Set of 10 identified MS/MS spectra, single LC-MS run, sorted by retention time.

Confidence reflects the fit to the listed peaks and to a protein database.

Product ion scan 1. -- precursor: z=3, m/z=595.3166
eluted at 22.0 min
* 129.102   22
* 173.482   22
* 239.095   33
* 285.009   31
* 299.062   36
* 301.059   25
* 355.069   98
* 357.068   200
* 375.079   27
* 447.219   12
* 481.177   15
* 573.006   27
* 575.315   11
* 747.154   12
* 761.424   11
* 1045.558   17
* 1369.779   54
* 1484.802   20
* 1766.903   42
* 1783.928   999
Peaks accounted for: 447.219 y4; 575.315 y5; 761.424 y7; 1045.558 y10; 1369.779 y13; 1484.802 y14; 129.102 y1-H2O; 1783.928 parent
Peptide: NGQDPVKGQVSVKGQDK (high)

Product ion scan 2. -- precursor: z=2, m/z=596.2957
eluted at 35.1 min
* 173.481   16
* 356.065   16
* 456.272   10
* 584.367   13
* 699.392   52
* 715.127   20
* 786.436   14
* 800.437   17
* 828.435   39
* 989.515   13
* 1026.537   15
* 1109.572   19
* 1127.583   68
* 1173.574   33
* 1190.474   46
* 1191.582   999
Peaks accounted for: 456.272 b3; 584.367 b4; 699.392 b5; 828.435 b6; 1026.537 b8; 800.437 a6; 1191.582 parent
Peptide: RLWKDEPTM[+15.9949] (high)

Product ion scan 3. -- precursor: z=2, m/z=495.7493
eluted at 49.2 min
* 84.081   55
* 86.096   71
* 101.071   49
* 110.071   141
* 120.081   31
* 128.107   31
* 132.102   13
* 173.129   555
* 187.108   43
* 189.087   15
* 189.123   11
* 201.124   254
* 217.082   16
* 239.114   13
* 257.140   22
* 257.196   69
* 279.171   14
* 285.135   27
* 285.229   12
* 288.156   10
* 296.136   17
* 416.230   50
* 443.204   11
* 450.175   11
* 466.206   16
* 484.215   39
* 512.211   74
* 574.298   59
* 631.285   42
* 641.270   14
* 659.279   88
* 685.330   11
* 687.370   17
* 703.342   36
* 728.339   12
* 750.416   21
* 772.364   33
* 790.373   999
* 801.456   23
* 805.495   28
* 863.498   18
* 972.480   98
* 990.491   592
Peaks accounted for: 132.102 y1; 279.171 y2; 416.230 y3; 574.298 y5; 703.342 y6; 790.373 y7; 201.124 b2; 288.156 b3; 685.330 y6-H2O; 772.364 y7-H2O; 173.129 a2; 990.491 parent; 187.108 internal VS; 189.087 internal SE-CO; 217.082 internal SE; 239.114 internal TH; 257.140 internal HF-CO; 285.135 internal HF; 296.136 internal GTH; 443.204 internal GTHF; 86.096 immonium L/I; 110.071 immonium H; 120.081 immonium F
Peptide: TVSEGTHFL (very high)

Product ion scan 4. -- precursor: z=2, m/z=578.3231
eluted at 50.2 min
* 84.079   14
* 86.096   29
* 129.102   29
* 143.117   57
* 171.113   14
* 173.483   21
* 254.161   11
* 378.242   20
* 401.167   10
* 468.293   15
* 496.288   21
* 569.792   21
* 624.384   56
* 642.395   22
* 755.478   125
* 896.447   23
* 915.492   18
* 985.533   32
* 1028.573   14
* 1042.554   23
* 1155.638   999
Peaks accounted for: 755.478 y6; 378.242 y6 2+; 985.533 y8; 171.113 b2; 401.167 b4; 896.447 b8; 143.117 a2; 1155.638 parent; 86.096 immonium L/I
Peptide: GLDDPRLEKL (high)

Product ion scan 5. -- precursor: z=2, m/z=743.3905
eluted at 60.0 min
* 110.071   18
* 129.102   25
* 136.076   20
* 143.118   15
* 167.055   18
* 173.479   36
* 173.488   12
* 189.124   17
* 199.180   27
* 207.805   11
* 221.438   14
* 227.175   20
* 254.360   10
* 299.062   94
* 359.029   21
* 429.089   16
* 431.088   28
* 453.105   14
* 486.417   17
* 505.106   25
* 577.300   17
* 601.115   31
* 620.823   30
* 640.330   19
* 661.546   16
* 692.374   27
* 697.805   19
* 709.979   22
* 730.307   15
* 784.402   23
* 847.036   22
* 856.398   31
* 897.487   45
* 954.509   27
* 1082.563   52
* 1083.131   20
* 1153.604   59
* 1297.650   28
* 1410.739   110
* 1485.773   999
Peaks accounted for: 189.124 y2; 227.175 b2; 784.402 b6; 897.487 b7; 954.509 b8; 1082.563 b9; 1153.604 b10; 577.300 b10 2+; 620.823 b11 2+; 1297.650 b12; 1410.739 b13; 640.330 b12-H2O 2+; 199.180 a2; 1485.773 parent; 110.071 immonium H; 136.076 immonium Y
Peptide: ILYEHQLGQASGLG (very high)

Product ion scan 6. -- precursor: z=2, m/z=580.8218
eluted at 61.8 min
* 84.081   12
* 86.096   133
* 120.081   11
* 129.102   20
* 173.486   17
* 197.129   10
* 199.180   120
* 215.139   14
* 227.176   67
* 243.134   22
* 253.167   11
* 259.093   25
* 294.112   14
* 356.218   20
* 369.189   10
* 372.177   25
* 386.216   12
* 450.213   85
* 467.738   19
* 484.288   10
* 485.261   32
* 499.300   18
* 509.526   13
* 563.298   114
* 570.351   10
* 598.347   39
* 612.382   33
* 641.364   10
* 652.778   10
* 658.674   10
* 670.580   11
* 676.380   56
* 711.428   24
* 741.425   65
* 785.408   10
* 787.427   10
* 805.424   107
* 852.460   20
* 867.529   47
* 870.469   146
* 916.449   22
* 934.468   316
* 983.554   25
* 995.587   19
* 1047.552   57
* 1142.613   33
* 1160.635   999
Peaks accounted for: 294.112 y2; 450.213 y3; 563.298 y4; 676.380 y5; 805.424 y6; 934.468 y7; 467.738 y7 2+; 1047.552 y8; 227.176 b2; 356.218 b3; 485.261 b4; 598.347 b5; 711.428 b6; 867.529 b7; 995.587 b8; 386.216 y3-CH4SO; 499.300 y4-CH4SO; 612.382 y5-CH4SO; 741.425 y6-CH4SO; 870.469 y7-CH4SO; 916.449 y7-H2O; 983.554 y8-CH4SO; 199.180 a2; 570.351 a5; 1160.635 parent; 215.139 internal LE-CO; 243.134 internal LE; 259.093 internal EE; 372.177 internal LEE; 86.096 immonium L/I
Peptide: ILEEIIRQM[+15.9949] (very high)

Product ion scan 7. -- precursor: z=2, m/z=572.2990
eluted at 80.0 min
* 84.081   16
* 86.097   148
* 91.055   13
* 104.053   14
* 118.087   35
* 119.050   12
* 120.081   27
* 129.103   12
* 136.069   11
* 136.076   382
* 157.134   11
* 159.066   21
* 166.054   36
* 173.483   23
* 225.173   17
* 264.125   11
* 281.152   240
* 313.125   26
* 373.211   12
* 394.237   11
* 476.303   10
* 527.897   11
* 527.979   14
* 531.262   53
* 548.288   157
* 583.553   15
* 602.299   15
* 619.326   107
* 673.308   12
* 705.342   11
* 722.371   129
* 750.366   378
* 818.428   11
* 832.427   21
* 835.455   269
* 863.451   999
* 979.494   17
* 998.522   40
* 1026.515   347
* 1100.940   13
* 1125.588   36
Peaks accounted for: 118.087 y1; 281.152 y2; 394.237 y3; 548.288 b4; 619.326 b5; 750.366 b6; 863.451 b7; 1026.515 b8; 531.262 b4-NH3; 602.299 b5-NH3; 722.371 a6; 835.455 a7; 998.522 a8; 86.097 immonium L/I; 104.053 immonium M; 136.076 immonium Y
Peptide: RLYDAMIYV (very high)

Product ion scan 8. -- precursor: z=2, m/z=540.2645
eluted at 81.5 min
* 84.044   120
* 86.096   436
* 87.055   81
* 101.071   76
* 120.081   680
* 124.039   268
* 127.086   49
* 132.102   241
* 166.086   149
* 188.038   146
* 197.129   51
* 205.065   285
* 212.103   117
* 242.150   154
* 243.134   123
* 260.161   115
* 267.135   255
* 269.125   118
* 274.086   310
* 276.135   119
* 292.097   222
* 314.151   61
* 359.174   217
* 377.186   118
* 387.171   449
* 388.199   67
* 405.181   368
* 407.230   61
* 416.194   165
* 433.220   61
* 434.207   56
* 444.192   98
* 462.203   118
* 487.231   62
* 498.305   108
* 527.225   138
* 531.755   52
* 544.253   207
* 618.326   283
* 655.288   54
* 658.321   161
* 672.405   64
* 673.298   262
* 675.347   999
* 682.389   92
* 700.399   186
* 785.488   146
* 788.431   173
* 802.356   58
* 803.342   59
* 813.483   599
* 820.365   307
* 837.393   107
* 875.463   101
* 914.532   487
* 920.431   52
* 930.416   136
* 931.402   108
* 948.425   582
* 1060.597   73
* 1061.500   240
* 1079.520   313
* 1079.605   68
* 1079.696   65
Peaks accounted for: 132.102 y1; 260.161 y2; 407.230 y3; 618.326 y5; 675.347 y6; 788.431 y7; 875.463 y8; 205.065 b2; 292.097 b3; 405.181 b4; 462.203 b5; 673.298 b7; 820.365 b8; 948.425 b9; 242.150 y2-H2O; 243.134 y2-NH3; 658.321 y6-NH3; 274.086 b3-H2O; 387.171 b4-H2O; 444.192 b5-H2O; 655.288 b7-H2O; 802.356 b8-H2O; 803.342 b8-NH3; 930.416 b9-H2O; 931.402 b9-NH3; 377.186 a4; 434.207 a5; 920.431 a9; 531.755 parent-NH3 2+; 1079.520 parent; 212.103 internal PN; 269.125 internal GPN; 276.135 internal FQ; 359.174 internal PNF; 416.194 internal GPNF; 487.231 internal PNFQ; 84.044 immonium Q-NH3; 86.096 immonium L/I; 87.055 immonium N; 101.071 immonium Q; 120.081 immonium F
Peptide: GM[+15.9949]SIGPNFQL (very high)
Another precursor seems to contribute: RLLDTTITF (2+, m/z 540.31): 166.086 y1; 267.135 y2; 498.305 b4; 700.399 b6; 813.483 b7; 914.532 b8

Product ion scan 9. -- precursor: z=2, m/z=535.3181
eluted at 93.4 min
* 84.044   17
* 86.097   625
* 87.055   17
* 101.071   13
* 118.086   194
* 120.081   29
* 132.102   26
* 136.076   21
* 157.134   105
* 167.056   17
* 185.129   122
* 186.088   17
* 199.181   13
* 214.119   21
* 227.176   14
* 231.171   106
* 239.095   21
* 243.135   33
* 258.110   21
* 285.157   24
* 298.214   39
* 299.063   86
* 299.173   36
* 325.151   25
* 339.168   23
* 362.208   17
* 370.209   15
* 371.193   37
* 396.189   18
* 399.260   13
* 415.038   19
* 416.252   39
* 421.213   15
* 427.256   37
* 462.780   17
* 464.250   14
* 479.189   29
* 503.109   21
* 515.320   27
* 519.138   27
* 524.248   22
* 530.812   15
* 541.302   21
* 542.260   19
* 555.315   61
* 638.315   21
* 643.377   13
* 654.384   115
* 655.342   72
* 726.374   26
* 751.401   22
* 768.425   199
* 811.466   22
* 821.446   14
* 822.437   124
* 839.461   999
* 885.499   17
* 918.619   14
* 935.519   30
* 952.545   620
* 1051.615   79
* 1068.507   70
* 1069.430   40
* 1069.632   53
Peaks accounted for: 118.086 y1; 231.171 y2; 416.252 y4; 515.320 y5; 643.377 y6; 885.499 y8; 185.129 b2; 298.214 b3; 427.256 b4; 555.315 b5; 654.384 b6; 768.425 b7; 839.461 b8; 952.545 b9; 751.401 b7-NH3; 821.446 b8-H2O; 822.437 b8-NH3; 935.519 b9-NH3; 157.134 a2; 399.260 a4; 811.466 a8; 1069.632 parent; 186.088 internal NA; 199.181 internal LL-CO; 214.119 internal VN; 227.176 internal LL; 243.135 internal LE; 258.110 internal EQ; 285.157 internal VNA; 299.173 internal NAL; 371.193 internal LEQ; 84.044 immonium E-H2O; 86.097 immonium L/I; 87.055 immonium N; 101.071 immonium Q
Peptide: ALLEQVNALV (very high)

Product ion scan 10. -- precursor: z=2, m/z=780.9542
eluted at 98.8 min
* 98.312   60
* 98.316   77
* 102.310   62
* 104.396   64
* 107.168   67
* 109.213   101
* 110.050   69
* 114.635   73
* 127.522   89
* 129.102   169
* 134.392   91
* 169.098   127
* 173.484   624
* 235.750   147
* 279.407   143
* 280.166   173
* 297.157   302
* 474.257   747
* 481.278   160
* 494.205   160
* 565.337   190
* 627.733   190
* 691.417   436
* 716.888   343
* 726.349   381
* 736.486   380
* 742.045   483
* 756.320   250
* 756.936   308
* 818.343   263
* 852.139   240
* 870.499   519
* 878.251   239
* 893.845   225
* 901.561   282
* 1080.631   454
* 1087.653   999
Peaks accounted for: 474.257 y5; 870.499 y9; 1080.631 y11; 481.278 b5; 691.417 b7; 901.561 b9; 1087.653 b11; 297.157 internal PAQ
Peptide: ALPAQPLPLSVPSSLA (high)

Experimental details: Material from Homo sapiens was analysed. Experimental condition: run type: fraction series; strain: SK-N-MC expressing HLA-A*02:01; material: cells; health: Ewing sarcoma; treatment: untreated; extract: HLA class I peptides (bb7.2 immunoprecipitation); fraction: 9. No enzymatic digestion preceded the measurement of these peptides. Data were collected on Orbitrap Fusion.